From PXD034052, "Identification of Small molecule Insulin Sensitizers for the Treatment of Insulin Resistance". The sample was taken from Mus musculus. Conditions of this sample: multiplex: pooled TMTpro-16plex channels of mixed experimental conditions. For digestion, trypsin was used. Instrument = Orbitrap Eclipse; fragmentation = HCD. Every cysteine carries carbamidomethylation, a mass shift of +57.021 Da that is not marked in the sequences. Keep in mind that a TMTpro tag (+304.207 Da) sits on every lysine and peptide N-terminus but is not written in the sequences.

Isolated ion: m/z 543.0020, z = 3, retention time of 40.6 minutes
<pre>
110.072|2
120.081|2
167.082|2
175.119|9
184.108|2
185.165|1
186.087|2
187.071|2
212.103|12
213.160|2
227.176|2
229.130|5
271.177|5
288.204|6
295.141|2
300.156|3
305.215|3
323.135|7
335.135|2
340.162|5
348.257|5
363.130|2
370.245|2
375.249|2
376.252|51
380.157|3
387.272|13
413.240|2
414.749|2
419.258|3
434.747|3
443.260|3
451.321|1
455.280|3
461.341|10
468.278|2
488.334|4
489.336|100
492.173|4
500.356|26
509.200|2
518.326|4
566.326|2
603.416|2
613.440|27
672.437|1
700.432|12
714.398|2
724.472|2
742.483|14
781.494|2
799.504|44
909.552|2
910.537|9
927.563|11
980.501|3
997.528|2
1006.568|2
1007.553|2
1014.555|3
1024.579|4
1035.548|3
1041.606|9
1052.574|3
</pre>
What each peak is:
175.119	y_1
288.204	y_2
387.272	y_3
500.356	y_4
613.440	y_5
742.483	y_6
799.504	y_7
927.563	y_8
1041.606	y_9
376.252	b_1
489.336	b_2
700.432	b_4
1014.555	b_7
271.177	y_2-NH3
370.245	y_3-NH3
724.472	y_6-H2O
781.494	y_7-H2O
909.552	y_8-H2O
910.537	y_8-NH3
455.280	y_8-H2O²⁺
1024.579	y_9-NH3
997.528	b_7-NH3
348.257	a_1
461.341	a_2
672.437	a_4
184.108	internal-PN-CO
185.165	internal-LV-CO
186.087	internal-QG
187.071	internal-GE
212.103	internal-PN
213.160	internal-LV
227.176	internal-IL
300.156	internal-GEI
340.162	internal-PNQ
413.240	internal-GEIL
305.215	intact tag
Putative peptide: AIPNQGEILVIR, very high
PTMs: only the fixed ones
Calculated monoisotopic mass: 1625.9789 Da
Precursor mass error: +3.2 ppm
Matched intensity: 85%
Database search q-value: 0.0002
Source protein: Dynamin-2 (Dnm2, P39054)
Position in protein: 511-522
Taxon: Mus musculus
Precursor neutral mass: 1625.984 Da
Residues the ladder does not order: none